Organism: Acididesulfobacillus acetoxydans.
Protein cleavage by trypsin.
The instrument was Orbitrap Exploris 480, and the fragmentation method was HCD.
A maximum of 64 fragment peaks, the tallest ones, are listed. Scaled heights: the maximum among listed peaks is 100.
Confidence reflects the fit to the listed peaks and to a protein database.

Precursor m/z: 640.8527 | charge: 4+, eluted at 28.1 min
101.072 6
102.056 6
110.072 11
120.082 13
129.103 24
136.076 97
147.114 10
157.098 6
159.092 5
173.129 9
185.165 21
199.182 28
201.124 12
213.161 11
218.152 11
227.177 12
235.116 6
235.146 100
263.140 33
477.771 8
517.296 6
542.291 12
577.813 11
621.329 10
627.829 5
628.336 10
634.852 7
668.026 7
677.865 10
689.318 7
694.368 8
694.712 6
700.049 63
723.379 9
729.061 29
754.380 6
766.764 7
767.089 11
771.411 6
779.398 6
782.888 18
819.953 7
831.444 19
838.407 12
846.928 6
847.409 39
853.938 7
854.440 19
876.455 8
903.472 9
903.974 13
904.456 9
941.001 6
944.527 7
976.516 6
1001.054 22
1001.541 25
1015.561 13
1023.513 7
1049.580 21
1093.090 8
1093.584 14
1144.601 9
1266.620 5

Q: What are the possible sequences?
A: YVISPPLRPAGHQEALWQGLEAK
P(correct): 0.99

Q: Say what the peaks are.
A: Q immonium = 101.072 | E immonium = 102.056 | H immonium = 110.072 | y1-H2O = 129.103 | Y immonium = 136.076 | y1 = 147.114 | W immonium = 159.092 | int VI-CO = 185.165 | y2-NH3 = 201.124 | int VI = 213.161 | y2 = 218.152 | a2 = 235.146 | b2 = 263.140 | y5 = 517.296 | b5-H2O = 542.291 | y11-H2O++ = 627.829 | y6-NH3 = 628.336 | y19+++ = 700.049 | y20+++ = 729.061 | y21+++ = 766.764 | y7 = 831.444 | y8 = 944.527 | y18++ = 1001.054 | y9 = 1015.561 | y19++ = 1049.580 | y20++ = 1093.090 | y20++ iso1 = 1093.584 | y10 = 1144.601

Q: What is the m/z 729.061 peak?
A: Assignment for m/z 729.061: y20+++, i.e. the last 20 residues (SPPLRPAGHQEALWQGLEAK), charge 3+.